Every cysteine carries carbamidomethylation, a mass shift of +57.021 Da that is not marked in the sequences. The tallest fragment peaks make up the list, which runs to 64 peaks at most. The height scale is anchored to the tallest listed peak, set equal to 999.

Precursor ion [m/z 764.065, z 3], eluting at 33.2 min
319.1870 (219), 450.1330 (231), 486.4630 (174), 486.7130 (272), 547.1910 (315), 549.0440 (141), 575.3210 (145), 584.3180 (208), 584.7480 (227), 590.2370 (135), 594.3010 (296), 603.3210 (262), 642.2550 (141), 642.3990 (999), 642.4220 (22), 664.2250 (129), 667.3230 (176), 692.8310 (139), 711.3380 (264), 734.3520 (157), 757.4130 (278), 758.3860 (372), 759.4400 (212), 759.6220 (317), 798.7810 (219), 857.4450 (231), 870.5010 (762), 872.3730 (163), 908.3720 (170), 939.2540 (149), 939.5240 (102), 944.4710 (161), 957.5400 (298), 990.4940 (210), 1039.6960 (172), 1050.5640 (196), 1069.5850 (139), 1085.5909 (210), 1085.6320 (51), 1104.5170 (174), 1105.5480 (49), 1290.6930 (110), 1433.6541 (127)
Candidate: SKPSLAAYGDNTQSLDPSVLAR (probable)
Formula: C98H160N28O35
Calculated mass: 2289.1601 Da
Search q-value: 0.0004
From protein: Uncharacterized protein (CHLRE_17g722800v5, A8J6H8)
Residues: 483-504
Species: Chlamydomonas reinhardtii
Measured neutral mass: 2289.173 Da
Stretches of unproven order: S1-D10, P17-R22
Peak labels: 642.40 y6, 757.41 y7, 870.50 y8, 957.54 y9, 1085.59 y10, 990.49 b10, 1104.52 b11, 667.32 b13++, 939.52 y9-H2O, 319.19 b7-H2O++, 857.45 b9-H2O, 758.39 precursor-NH3+++

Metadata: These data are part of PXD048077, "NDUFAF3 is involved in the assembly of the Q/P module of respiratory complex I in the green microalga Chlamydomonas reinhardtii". Sample from Chlamydomonas reinhardtii. Sample conditions: material: purified mitochondria; extract: immunoprecipitation eluate. Enzyme: trypsin. Acquired on Q Exactive.